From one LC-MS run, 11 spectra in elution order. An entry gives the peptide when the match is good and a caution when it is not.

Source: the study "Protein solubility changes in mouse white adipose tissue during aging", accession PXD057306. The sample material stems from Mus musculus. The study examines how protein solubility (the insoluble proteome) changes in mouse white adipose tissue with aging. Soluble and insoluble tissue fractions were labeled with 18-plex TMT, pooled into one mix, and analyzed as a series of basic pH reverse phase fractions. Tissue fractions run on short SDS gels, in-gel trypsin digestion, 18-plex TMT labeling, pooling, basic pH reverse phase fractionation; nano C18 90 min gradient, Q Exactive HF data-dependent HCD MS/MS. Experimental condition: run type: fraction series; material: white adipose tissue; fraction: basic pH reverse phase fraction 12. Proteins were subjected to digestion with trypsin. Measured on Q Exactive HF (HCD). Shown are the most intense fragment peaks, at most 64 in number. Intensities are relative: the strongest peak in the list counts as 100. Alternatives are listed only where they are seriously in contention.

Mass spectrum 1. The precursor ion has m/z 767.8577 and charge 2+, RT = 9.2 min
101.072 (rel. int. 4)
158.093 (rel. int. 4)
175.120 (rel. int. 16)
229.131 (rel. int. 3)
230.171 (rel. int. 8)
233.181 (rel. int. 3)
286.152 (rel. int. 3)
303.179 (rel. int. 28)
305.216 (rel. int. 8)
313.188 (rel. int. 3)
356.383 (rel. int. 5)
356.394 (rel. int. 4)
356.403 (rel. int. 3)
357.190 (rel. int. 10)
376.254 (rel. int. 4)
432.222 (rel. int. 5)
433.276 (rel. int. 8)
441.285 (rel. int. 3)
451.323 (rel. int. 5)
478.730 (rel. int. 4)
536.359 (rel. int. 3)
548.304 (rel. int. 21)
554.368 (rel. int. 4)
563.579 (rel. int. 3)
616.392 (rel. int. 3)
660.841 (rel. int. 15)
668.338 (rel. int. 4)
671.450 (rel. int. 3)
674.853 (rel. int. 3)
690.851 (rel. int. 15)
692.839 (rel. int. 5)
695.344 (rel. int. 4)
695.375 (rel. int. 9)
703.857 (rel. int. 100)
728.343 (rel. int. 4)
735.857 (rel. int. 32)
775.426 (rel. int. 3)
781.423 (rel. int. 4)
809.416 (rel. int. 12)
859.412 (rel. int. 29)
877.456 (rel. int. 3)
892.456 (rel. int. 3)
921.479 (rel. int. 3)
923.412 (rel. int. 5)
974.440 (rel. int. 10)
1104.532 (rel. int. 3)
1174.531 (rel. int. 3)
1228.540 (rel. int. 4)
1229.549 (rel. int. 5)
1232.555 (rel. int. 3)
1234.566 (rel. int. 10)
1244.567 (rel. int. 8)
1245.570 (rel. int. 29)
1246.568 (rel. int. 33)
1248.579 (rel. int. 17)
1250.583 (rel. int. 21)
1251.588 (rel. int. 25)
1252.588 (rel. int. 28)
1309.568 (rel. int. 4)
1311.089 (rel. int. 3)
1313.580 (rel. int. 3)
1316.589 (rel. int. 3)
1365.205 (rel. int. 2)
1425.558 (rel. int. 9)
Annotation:
175.12,y1
303.18,y2
432.22,y3
433.28,b1
548.30,b2
695.38,b3
809.42,b4
158.09,y1-NH3
286.15,y2-NH3
923.41,y7-CH4SO
892.46,b5-CH4SO
781.42,a4
735.86,parent-CH4SO++
101.07,Imm-Q
305.22,cleaved tag
Candidate sequences:
- (+304.21)-QDFNM(+15.99)M(+15.99)EQR 90%
Theoretical neutral mass: 1533.6877 Da; Error: +8.6 ppm; Explained intensity: 25%

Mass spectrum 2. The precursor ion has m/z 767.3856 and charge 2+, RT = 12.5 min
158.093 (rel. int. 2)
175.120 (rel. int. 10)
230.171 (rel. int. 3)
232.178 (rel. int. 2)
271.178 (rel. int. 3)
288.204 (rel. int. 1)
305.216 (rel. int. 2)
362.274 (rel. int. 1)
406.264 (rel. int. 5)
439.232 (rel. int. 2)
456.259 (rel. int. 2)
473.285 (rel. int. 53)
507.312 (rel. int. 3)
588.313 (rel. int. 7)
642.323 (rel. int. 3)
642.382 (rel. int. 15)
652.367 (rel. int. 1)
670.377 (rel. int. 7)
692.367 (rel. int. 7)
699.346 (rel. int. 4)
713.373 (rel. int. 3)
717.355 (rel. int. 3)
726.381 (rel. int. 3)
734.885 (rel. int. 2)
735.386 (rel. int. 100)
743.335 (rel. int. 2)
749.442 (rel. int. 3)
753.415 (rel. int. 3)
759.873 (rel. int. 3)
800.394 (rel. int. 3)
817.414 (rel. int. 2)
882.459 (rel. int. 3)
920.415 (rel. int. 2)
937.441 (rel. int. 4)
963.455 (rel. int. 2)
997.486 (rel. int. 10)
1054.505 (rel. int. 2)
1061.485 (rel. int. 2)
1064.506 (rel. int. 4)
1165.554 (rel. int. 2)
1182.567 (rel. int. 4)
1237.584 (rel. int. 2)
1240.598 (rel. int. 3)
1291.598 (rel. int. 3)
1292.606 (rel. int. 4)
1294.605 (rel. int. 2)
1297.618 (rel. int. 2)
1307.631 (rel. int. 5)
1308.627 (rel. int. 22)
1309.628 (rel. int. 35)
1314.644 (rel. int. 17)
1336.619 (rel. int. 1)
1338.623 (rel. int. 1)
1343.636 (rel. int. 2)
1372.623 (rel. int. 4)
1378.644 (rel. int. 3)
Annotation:
175.12,y1
288.20,y2
473.29,y4
588.31,y5
717.36,y6
406.26,b1
507.31,b2
670.38,b3
817.41,b4
1061.49,b6
158.09,y1-NH3
271.18,y2-NH3
456.26,y4-NH3
699.35,y6-H2O
800.39,y7-CH4SO
963.46,y8-CH4SO
1064.51,y9-CH4SO
652.37,b3-H2O
753.42,b4-CH4SO
882.46,b5-CH4SO
997.49,b6-CH4SO
1054.51,b7-CH4SO
1182.57,b8-CH4SO
642.38,a3
735.39,parent-CH4SO++
305.22,cleaved tag
Candidate sequences:
- (+304.21)-TTYM(+15.99)EDGQIR 99%
Theoretical neutral mass: 1532.7465 Da; Error: +6.6 ppm; Explained intensity: 63%

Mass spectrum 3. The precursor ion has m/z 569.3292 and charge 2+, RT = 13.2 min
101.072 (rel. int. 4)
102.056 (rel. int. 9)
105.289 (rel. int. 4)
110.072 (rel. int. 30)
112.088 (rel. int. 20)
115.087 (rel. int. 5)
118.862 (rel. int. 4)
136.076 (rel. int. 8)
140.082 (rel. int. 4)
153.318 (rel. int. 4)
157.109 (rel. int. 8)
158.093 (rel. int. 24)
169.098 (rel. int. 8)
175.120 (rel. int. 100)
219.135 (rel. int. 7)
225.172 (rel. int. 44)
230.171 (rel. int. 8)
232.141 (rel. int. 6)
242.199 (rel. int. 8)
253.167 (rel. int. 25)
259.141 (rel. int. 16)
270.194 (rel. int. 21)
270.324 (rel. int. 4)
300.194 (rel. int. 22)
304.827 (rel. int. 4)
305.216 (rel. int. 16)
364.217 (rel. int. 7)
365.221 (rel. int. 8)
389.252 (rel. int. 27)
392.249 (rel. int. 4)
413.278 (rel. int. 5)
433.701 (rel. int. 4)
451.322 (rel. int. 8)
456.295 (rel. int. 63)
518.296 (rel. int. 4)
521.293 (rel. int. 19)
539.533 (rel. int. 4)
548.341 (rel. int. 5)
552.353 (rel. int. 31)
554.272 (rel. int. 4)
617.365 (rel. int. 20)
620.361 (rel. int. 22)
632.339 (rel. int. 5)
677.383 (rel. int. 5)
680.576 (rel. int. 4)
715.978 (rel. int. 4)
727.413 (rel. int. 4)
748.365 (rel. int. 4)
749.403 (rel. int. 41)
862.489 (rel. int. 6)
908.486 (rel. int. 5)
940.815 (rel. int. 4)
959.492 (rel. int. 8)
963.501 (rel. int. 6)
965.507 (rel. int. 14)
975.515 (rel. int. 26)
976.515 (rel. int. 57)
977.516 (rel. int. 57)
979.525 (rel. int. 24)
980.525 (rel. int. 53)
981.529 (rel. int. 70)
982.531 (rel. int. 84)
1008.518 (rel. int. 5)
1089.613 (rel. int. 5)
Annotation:
175.12,y1
389.25,y3
518.30,y4
617.37,y5
392.25,b1
521.29,b2
620.36,b3
749.40,b4
862.49,b5
157.11,y1-H2O
158.09,y1-NH3
259.14,y2-NH3
102.06,Imm-E
112.09,Imm-R-NH3
305.22,cleaved tag
Candidate sequences:
- (+304.21)-SEVELTR 85%
Theoretical neutral mass: 1136.6362 Da; Error: +6.7 ppm; Explained intensity: 30%

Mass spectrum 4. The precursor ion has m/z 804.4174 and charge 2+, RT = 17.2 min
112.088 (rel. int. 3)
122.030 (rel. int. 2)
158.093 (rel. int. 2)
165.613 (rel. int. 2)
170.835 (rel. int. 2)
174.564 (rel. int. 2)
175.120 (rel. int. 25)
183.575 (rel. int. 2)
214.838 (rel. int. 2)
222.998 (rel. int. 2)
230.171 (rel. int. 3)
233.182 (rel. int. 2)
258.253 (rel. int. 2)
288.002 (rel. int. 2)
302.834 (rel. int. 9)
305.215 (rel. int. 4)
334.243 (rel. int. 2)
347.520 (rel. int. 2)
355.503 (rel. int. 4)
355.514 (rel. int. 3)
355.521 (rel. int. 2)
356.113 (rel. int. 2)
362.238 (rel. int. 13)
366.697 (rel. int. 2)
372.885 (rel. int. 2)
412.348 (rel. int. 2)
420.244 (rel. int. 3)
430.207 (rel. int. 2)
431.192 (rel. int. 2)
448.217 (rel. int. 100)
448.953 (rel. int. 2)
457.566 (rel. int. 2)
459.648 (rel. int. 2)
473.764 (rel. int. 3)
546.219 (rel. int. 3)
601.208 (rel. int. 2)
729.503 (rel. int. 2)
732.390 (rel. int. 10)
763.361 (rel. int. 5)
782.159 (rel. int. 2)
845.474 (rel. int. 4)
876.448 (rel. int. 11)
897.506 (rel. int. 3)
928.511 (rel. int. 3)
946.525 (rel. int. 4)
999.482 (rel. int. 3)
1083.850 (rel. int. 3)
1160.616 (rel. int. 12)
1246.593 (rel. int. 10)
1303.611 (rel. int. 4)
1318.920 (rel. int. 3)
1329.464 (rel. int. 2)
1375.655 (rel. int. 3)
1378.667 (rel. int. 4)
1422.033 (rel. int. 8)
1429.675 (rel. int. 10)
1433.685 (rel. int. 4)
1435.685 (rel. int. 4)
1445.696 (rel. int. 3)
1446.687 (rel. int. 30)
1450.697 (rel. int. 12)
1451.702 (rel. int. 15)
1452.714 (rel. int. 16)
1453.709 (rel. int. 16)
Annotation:
175.12,y1
448.22,y4
763.36,y7
876.45,y8
1246.59,y12
362.24,b1
732.39,b5
845.47,b6
946.53,b7
1160.62,b9
158.09,y1-NH3
430.21,y4-H2O
431.19,y4-NH3
546.22,y5-NH3
928.51,b7-H2O
334.24,a1
112.09,Imm-R-NH3
305.22,cleaved tag
Candidate sequences:
- (+304.21)-GPSGELTVDGSER 99%
Theoretical neutral mass: 1606.8123 Da; Error: +4.9 ppm; Explained intensity: 50%

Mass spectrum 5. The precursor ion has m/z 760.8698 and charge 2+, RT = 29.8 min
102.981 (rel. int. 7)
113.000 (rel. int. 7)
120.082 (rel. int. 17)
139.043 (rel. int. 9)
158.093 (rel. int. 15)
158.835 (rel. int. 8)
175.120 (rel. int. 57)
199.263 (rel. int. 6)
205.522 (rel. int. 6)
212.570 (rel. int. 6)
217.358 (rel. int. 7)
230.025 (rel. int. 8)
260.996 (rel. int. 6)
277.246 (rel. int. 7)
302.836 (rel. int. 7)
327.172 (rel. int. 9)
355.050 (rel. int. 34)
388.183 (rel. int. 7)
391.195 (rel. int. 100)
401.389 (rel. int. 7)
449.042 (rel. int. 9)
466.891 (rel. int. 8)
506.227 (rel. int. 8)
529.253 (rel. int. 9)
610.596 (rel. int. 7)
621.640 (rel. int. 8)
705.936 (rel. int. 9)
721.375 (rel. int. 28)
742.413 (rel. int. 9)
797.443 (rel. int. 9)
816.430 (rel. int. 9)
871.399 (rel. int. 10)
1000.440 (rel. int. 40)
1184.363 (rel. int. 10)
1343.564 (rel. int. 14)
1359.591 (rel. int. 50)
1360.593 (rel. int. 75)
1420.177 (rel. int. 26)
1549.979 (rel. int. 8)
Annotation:
175.12,y1
391.20,y3
506.23,y4
871.40,y7
1000.44,y8
721.38,b4
158.09,y1-NH3
120.08,Imm-F
Candidate sequences:
- (+304.21)-TDEAFFDSER 90%
Theoretical neutral mass: 1519.7115 Da; Error: +8.9 ppm; Explained intensity: 41%

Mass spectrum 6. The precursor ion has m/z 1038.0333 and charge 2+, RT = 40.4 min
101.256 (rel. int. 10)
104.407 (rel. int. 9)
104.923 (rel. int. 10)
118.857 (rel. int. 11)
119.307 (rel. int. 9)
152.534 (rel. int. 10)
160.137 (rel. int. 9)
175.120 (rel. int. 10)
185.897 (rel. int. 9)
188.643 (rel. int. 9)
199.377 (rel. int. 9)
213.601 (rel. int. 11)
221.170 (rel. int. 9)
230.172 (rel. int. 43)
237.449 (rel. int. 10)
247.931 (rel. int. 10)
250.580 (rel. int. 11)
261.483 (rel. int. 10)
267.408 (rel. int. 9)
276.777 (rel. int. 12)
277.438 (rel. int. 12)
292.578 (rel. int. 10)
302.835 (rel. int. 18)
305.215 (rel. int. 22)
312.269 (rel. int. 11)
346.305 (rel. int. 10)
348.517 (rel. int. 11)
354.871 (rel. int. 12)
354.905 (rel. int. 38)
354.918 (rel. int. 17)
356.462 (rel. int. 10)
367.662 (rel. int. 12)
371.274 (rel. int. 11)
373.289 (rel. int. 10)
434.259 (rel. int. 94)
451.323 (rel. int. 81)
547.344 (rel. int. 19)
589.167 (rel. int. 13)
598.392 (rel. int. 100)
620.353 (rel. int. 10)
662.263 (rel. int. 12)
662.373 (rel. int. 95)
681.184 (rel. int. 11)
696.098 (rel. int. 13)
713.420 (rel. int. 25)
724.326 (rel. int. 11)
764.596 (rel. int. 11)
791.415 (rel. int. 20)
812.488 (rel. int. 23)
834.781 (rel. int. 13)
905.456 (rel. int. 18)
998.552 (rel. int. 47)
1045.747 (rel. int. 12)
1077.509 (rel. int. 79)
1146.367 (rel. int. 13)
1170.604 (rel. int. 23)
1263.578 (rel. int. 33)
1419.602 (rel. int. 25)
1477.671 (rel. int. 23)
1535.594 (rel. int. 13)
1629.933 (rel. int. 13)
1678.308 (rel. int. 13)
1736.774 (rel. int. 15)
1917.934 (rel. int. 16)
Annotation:
451.32,y1
598.39,y2
713.42,y3
812.49,y4
998.55,y6
1170.60,y8
434.26,b1
547.34,b2
662.37,b3
791.42,b4
905.46,b5
1077.51,b7
1263.58,b9
1477.67,b11
305.22,cleaved tag
Candidate sequences:
- (+304.21)-ELDENGDGEVDFK(+304.21) 99%
Theoretical neutral mass: 2074.0352 Da; Error: +8.1 ppm; Explained intensity: 53%

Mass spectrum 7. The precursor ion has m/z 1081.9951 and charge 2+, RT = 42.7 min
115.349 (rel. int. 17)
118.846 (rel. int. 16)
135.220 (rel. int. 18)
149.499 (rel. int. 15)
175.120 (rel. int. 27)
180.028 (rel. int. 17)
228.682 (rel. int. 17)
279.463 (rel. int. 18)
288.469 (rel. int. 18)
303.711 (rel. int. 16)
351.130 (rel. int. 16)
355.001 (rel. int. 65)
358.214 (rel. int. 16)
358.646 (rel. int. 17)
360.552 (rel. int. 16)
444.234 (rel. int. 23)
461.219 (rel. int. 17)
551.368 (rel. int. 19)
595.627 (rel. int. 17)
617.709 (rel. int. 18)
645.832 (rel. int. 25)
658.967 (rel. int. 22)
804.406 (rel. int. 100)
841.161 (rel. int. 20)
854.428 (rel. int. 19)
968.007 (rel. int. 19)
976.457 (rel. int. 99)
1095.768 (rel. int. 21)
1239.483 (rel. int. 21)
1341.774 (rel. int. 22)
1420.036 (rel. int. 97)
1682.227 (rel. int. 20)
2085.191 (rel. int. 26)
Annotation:
175.12,y1
804.41,y6
976.46,y8
854.43,b5
Candidate sequences:
- (+304.21)-DTFGEMSDGDMQEQLR 75%

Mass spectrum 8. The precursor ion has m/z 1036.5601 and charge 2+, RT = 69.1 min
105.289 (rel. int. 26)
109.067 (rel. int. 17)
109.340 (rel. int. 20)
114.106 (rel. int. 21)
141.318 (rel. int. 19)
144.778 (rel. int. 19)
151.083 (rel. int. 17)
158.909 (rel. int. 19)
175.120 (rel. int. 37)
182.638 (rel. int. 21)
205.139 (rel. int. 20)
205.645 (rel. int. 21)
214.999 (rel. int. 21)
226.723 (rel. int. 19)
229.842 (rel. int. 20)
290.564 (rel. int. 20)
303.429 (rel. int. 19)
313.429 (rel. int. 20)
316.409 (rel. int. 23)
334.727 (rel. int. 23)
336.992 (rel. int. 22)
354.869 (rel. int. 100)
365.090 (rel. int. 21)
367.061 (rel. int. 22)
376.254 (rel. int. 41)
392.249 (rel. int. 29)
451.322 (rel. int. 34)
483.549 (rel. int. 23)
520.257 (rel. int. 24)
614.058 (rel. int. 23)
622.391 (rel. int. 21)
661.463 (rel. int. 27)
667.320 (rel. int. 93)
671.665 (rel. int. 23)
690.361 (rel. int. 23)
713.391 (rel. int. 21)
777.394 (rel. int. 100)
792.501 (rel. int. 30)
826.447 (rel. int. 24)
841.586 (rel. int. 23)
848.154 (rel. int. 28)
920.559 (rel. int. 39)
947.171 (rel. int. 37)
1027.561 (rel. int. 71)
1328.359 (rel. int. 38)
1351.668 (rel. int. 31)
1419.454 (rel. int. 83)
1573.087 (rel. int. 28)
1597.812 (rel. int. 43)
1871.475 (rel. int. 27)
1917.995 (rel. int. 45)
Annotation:
175.12,y1
667.32,y6
1351.67,y13
1597.81,y15
376.25,b1
622.39,b3
792.50,b5
920.56,b6
1027.56,parent-H2O++
Candidate sequences:
- (+304.21)-AVFVAQVLTGDYGQGSR 90%
Theoretical neutral mass: 2071.1023 Da; Error: +1.6 ppm; Explained intensity: 25%

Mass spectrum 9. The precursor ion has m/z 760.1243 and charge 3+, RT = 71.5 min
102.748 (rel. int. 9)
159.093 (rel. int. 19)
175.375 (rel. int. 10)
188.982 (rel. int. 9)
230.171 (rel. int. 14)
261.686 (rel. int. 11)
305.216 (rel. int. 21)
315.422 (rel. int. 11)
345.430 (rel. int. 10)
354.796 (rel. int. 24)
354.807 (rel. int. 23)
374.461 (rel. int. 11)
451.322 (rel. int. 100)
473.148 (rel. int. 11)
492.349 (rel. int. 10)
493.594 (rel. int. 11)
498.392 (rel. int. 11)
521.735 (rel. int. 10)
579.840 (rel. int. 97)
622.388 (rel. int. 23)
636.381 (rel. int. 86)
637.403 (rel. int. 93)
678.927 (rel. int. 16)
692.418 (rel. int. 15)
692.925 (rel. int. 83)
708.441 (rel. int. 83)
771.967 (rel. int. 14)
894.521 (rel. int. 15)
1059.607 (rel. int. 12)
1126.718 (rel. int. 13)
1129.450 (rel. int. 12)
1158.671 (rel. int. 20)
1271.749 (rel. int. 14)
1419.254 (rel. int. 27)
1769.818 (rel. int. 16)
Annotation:
451.32,y1
637.40,y2
708.44,y3
894.52,y4
1158.67,b4
579.84,b4++
1271.75,b5
636.38,b5++
692.93,b6++
159.09,Imm-W
305.22,cleaved tag
Candidate sequences:
- (+304.21)-K(+304.21)YEELLWAWK(+304.21) 95%
Theoretical neutral mass: 2277.3343 Da; Error: +7.3 ppm; Explained intensity: 65%

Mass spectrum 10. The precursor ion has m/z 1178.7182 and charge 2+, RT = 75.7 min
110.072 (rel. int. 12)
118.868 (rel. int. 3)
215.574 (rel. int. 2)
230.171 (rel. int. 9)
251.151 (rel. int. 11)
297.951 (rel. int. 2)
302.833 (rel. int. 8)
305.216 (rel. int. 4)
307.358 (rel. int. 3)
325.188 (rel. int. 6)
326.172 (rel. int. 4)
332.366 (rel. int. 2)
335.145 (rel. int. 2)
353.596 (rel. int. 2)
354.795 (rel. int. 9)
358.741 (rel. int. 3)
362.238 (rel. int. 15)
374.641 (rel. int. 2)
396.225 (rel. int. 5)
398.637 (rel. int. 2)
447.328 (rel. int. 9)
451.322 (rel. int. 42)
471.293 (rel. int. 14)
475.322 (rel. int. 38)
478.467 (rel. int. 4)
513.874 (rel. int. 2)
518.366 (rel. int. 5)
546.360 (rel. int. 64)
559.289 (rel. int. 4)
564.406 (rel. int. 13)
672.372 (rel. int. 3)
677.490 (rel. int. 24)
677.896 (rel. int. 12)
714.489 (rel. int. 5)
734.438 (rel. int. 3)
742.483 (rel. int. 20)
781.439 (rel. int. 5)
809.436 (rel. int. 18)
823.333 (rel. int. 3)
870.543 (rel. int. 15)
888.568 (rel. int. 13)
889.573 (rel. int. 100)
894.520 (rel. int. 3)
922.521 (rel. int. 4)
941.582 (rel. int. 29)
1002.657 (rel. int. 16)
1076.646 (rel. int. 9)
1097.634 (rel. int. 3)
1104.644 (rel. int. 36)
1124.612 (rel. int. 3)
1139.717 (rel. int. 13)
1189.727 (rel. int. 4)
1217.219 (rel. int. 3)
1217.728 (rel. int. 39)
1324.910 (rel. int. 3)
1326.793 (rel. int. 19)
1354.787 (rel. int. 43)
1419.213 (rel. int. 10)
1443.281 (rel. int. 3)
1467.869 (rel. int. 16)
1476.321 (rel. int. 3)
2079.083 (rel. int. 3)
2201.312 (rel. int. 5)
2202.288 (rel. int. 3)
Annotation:
451.32,y1
564.41,y2
677.49,y3
889.57,y5
1002.66,y6
1139.72,y7
362.24,b1
475.32,b2
546.36,b3
742.48,b5
870.54,b6
941.58,b7
1104.64,b8
1217.73,b9
1354.79,b10
677.90,b10++
1467.87,b11
734.44,b11++
447.33,a2
518.37,a3
714.49,a5
1076.65,a8
1189.73,a9
1326.79,a10
251.15,int. LH
325.19,int. PVQ
326.17,int. IPD
396.23,int. APVQ
559.29,int. PVQAY
672.37,int. PVQAYL
110.07,Imm-H
305.22,cleaved tag
Candidate sequences:
- (+304.21)-GLAPVQAYLHIPDIIK(+304.21) 90%
Theoretical neutral mass: 2355.4175 Da; Error: +1.8 ppm; Explained intensity: 81%

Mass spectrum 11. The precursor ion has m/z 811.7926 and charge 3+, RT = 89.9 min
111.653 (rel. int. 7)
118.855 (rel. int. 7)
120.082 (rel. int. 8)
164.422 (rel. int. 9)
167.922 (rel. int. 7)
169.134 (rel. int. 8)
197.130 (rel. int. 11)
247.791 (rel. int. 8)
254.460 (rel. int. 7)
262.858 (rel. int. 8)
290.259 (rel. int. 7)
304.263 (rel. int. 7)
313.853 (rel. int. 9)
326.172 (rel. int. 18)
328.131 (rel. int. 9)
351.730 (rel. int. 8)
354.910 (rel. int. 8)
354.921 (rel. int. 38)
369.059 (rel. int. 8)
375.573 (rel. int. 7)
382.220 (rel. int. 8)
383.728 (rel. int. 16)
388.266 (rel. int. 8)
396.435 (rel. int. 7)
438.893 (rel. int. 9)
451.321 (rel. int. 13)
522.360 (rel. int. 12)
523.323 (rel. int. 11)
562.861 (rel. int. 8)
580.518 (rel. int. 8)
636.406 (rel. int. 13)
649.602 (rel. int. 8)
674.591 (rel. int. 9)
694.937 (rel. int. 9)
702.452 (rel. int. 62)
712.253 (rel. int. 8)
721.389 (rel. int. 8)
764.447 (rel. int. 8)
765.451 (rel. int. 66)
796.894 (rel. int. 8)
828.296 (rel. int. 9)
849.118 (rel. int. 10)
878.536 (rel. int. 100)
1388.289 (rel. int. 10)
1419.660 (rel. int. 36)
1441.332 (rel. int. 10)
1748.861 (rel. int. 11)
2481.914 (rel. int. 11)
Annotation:
451.32,y1
522.36,y2
383.73,y4++
523.32,b2
636.41,b3
765.45,b4
878.54,b5
702.45,y4-CH4SO
351.73,y4-CH4SO++
326.17,int. PVE
120.08,Imm-F
Candidate sequences:
- (+304.21)-FALEIPVEFSMVPM(+15.99)AK(+304.21) 90%
Theoretical neutral mass: 2432.3345 Da; Error: +8.8 ppm; Explained intensity: 47%